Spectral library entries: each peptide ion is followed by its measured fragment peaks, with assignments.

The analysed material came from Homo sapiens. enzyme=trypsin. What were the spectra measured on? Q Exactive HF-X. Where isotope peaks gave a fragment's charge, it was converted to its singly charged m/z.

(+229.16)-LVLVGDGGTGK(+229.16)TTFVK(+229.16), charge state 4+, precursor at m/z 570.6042
110.071 / 8
120.081 / 16 (imm F)
136.076 / 3
157.098 / 3 (int VG)
159.077 / 3 (int GT)
173.056 / 7 (int GD)
173.150 / 4
175.119 / 4
185.093 / 3
186.153 / 2
188.160 / 2
219.149 / 3
221.129 / 3
230.078 / 4 (int GDG)
230.171 / 57 (tag ion)
248.181 / 4
272.125 / 3 (int VGD)
313.244 / 4
315.260 / 10 (a1)
330.271 / 3
343.255 / 35 (b1)
358.247 / 3
376.277 / 46 (y1)
414.329 / 8 (a2)
415.288 / 7 (int GK(+229.16))
442.324 / 75 (b2)
475.345 / 33 (y2)
498.326 / 4 (int TGK(+229.16)-H2O)
516.336 / 6 (int TGK(+229.16))
527.413 / 6 (a3)
555.408 / 100 (b3)
573.357 / 2 (int GTGK(+229.16))
599.373 / 3
612.368 / 4
622.414 / 25 (y3)
626.482 / 2 (a4)
654.477 / 20 (b4)
711.498 / 8 (b5)
723.462 / 8 (y4)
759.478 / 2
786.561 / 3
814.557 / 4
824.510 / 6 (y5)
826.525 / 7 (b6)
883.548 / 2 (b7)
913.625 / 7
940.569 / 3 (b8)
999.674 / 4
1027.668 / 24
1083.673 / 4
1140.759 / 2
1181.769 / 5 (y6)
1238.790 / 20 (y7)
1339.840 / 6 (y8)
1396.861 / 6 (y9)
1435.872 / 8 (y10-H2O)
1453.883 / 15 (y10)
1470.808 / 3
1550.900 / 2 (y11-H2O)
1553.953 / 3
1568.913 / 3 (y11)
1607.920 / 7 (y12-H2O)
1625.930 / 10 (y12)
1710.076 / 6
Probability correct: 0.99

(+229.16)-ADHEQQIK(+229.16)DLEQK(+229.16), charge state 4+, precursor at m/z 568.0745
101.071 / 22 (imm Q)
102.055 / 25 (imm E)
110.072 / 80 (imm H)
116.017 / 8
133.043 / 39
136.076 / 14
175.120 / 23
186.088 / 8
197.129 / 7
214.455 / 8
215.140 / 19 (int LE-CO)
230.171 / 100 (tag ion)
240.099 / 9
243.135 / 10 (int LE)
251.151 / 7
330.271 / 8
376.277 / 47 (y1)
386.262 / 8
416.236 / 78 (b2)
421.184 / 9
433.299 / 44
447.315 / 9
461.252 / 8
469.732 / 6 (b6++)
473.294 / 7 (int K(+229.16)D)
479.263 / 11
487.310 / 11
504.336 / 24 (y2)
525.300 / 50 (a3)
536.797 / 17
553.295 / 77 (b3)
558.244 / 10
592.346 / 7
593.330 / 31
633.379 / 13 (y3)
654.344 / 13 (a4)
682.339 / 51 (b4)
699.365 / 14
702.396 / 7
746.465 / 11 (y4)
774.469 / 6
782.402 / 8 (a5)
810.397 / 33 (b5)
827.423 / 10
848.467 / 6
861.493 / 7 (y5)
939.460 / 8
979.407 / 21
1020.594 / 7
1048.428 / 6
1071.698 / 10
1076.424 / 11
1093.449 / 51
1206.537 / 6
1218.750 / 24 (y6)
1228.729 / 6
1331.835 / 18 (y7)
1444.903 / 11
1459.897 / 9 (y8)
1506.805 / 10 (b9-NH3)
1523.830 / 12 (b9)
1588.958 / 6
1603.029 / 19
1703.056 / 45
Probability correct: 0.99